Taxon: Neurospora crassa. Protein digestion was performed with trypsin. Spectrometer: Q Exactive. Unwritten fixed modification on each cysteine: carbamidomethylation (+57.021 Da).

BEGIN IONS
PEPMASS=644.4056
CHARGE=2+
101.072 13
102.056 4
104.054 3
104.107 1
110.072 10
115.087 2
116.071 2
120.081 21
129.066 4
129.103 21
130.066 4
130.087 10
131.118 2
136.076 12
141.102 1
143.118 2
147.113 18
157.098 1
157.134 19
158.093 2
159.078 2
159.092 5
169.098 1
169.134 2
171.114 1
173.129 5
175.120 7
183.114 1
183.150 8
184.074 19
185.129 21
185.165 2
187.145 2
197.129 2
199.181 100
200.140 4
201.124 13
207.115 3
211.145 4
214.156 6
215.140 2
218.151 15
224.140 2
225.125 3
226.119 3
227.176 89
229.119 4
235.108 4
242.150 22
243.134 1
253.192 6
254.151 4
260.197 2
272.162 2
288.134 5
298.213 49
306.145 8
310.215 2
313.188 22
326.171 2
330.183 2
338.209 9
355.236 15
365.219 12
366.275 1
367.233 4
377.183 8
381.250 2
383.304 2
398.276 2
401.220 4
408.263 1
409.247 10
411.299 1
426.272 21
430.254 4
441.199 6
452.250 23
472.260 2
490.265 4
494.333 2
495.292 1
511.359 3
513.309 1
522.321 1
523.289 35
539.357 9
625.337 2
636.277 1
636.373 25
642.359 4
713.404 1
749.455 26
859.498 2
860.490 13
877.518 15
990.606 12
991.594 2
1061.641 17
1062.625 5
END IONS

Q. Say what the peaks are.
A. imm(Q) (101.072), imm(F) (120.081), y1-18 (129.103), y1-17 (130.087), y1 (147.113), internal-LA-28 (157.134), internal-AS (159.078), internal-LA (185.129), a2 (199.181), y2-18 (200.140), y2-17 (201.124), internal-SF-28 (207.115), internal-LQ-28 (214.156), y2 (218.151), b2 (227.176), internal-SF (235.108), internal-LQ (242.150), internal-IAS-18 (254.151), internal-IAS (272.162), internal-ASF-18 (288.134), b3 (298.213), internal-ASF (306.145), internal-ALQ (313.188), internal-LQL (355.236), y3 (365.219), internal-ASFA (377.183), a4 (383.304), b4 (411.299), internal-LALQ (426.272), y8-18^2 (430.254), y4 (452.250), a5 (511.359), y5 (523.289), b5 (539.357), y6 (636.373), y7 (749.455), y8-18 (859.498), y8-17 (860.490), y8 (877.518), y9 (990.606), y10 (1061.641)

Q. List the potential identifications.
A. LLALQLIASFAK [99%]

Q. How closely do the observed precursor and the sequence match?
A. The calculated m/z equals 644.4054; accordingly, the error equals +0.3 ppm.